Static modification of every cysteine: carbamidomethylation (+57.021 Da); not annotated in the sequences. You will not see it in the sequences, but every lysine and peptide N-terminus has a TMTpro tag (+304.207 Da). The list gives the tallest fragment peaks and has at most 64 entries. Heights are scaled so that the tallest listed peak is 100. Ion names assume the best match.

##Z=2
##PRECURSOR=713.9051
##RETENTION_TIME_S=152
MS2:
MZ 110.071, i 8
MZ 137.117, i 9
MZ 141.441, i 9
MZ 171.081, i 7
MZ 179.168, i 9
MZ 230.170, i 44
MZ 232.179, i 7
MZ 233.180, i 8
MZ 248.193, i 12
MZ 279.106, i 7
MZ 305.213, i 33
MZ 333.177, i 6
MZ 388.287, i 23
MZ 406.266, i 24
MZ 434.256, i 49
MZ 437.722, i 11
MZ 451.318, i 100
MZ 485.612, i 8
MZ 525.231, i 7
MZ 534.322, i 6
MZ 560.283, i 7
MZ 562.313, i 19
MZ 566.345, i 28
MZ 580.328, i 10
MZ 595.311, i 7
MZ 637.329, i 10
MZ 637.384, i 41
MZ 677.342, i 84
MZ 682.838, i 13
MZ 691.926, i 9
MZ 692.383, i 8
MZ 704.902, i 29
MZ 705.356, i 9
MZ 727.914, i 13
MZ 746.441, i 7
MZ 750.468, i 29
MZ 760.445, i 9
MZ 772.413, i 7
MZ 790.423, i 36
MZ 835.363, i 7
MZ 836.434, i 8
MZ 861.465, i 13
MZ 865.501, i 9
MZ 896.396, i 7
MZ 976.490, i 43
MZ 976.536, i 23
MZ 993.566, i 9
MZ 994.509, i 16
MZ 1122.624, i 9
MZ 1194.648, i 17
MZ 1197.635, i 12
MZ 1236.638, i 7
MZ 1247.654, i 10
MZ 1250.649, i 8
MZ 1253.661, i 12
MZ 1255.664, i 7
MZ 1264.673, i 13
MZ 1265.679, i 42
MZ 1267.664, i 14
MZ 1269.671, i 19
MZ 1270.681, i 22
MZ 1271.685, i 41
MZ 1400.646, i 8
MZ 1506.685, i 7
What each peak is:
whole tag 305.213
a_1 406.266
b_1 434.256
y_1 451.318
a_2 534.322
b_2 562.313
y_2 566.345
y_3 637.384
b_3 677.342
prec-18^2+ 704.902
y_4 750.468
b_4-18 772.413
b_4 790.423
b_5 861.465
y_5 865.501
b_6 976.490
y_6-17 976.536
y_6 993.566
Putative peptide: EQDIADK (99%)
Monoisotopic mass: 1425.7961 Da | Mass error: -0.3 ppm | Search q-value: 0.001 | Taxon: Homo sapiens | Neutral mass: 1425.796 Da | Stretches of unproven order: none

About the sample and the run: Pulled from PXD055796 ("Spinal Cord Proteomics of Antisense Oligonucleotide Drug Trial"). Biological source: Homo sapiens. The digest was prepared with trypsin. Fragment spectra were generated by HCD and measured on Orbitrap Astral.